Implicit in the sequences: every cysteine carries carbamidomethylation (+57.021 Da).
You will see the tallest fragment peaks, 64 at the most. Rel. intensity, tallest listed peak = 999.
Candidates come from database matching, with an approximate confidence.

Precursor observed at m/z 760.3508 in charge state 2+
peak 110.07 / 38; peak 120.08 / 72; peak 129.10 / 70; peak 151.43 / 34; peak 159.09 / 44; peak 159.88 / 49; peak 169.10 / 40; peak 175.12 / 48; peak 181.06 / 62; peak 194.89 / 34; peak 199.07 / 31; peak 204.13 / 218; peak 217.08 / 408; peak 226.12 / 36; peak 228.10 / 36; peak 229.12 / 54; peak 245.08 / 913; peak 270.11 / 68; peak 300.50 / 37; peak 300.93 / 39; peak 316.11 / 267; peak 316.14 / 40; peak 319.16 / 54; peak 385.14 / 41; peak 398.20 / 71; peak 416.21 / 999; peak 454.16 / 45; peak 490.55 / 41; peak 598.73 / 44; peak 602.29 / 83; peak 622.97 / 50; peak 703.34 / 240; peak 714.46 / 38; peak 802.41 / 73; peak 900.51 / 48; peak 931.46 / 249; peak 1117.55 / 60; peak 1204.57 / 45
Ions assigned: 204.13 = y2+; 319.16 = y3+; 416.21 = y4+; 602.29 = y5+; 703.34 = y6+; 802.41 = y7+; 931.46 = y8+; 1117.55 = y10+; 1204.57 = y11+; 245.08 = b2+; 316.11 = b3+; 129.10 = y1-H2O+; 398.20 = y4-H2O+; 385.14 = b4-H2O+; 217.08 = a2+; 229.12 = VE internal; 270.11 = PDG internal; 159.09 = immonium W
Peptide: DEASSVEVTWPDGK
Probability: 0.99
Could also be: -
Molecular formula: C65H98N16O26
Precursor error: +2.1 ppm
Bonds covered: 10 of 13
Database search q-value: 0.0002
Protein match: Cartilage acidic protein 1 (CRTAC1, Q9NQ79)

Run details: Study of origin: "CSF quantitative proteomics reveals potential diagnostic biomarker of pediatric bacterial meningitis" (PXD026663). In terms of species, the sample is from Homo sapiens. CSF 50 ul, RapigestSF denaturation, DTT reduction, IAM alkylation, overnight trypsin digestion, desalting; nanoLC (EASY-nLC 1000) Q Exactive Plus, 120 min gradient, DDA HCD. Sample details: material: cerebrospinal fluid. Digestion: trypsin. The software merged each recognised isotope cluster into one peak at charge 1.